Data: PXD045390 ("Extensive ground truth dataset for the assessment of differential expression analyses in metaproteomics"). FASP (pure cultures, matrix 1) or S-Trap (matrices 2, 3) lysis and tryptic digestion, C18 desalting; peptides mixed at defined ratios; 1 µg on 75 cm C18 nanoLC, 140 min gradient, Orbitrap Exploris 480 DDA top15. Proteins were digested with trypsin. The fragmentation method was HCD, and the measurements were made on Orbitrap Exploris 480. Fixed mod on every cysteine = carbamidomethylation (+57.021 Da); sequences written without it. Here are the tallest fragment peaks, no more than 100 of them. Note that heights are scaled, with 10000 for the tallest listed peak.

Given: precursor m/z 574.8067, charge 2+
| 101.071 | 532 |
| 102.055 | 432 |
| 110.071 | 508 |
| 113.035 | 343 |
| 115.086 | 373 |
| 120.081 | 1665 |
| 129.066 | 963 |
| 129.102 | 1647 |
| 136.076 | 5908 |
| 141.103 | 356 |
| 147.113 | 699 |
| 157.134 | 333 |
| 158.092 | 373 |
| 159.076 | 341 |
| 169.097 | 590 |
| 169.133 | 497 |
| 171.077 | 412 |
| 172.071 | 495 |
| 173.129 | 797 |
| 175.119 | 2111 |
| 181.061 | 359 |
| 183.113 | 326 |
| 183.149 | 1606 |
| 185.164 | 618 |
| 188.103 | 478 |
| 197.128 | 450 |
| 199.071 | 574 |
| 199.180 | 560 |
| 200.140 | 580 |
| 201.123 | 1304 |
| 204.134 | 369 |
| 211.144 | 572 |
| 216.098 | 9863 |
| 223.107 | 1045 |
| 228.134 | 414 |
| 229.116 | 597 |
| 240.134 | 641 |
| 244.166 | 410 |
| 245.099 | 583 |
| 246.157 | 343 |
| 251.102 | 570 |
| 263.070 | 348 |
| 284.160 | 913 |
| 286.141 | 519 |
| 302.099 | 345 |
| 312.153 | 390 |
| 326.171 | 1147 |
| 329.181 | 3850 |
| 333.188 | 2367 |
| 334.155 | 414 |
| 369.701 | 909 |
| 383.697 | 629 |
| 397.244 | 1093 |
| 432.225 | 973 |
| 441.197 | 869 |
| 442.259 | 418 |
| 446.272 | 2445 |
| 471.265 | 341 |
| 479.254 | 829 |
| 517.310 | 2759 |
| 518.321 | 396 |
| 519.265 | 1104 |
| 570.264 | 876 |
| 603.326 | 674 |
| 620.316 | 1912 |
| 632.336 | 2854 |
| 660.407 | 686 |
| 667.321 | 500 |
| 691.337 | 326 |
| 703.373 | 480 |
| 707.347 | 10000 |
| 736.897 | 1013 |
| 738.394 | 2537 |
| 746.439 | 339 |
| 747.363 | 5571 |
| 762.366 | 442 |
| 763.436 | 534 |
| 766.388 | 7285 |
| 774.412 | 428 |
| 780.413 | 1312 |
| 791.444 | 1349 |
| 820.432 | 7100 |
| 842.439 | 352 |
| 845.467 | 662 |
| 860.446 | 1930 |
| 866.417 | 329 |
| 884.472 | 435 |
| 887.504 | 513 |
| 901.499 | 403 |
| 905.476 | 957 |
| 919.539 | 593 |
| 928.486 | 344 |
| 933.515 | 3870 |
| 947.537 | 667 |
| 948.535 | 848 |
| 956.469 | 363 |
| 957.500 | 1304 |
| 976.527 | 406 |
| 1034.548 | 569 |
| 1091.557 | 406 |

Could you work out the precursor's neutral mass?
By the relation M = (m/z − 1.00728) × 2, M is 1147.599 Da.

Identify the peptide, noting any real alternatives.
1. TNLLSTGWTR	98%

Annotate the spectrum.
y1-NH3 = 158.092 | y1 = 175.119 | a2 = 188.103 | b2-NH3 = 199.071 | b2 = 216.098 | b3-NH3 = 312.153 | b3 = 329.181 | y4 = 519.265 | y5 = 620.316 | y6 = 707.347 | y7 = 820.432 | y8 = 933.515
Probable co-eluting peptide: YSYRPVPLDDALSAR, charge 3, m/z 574.96; its peaks: y2 = 246.157 | b2 = 251.102 | y3 = 333.188 | y4 = 446.272 | y5 = 517.310 | b4 = 570.264 | y6 = 632.336 | b5 = 667.321 | y7 = 747.363 | b6 = 766.388 | y8 = 860.446 | y9 = 957.500 | b8 = 976.527 | b9 = 1091.557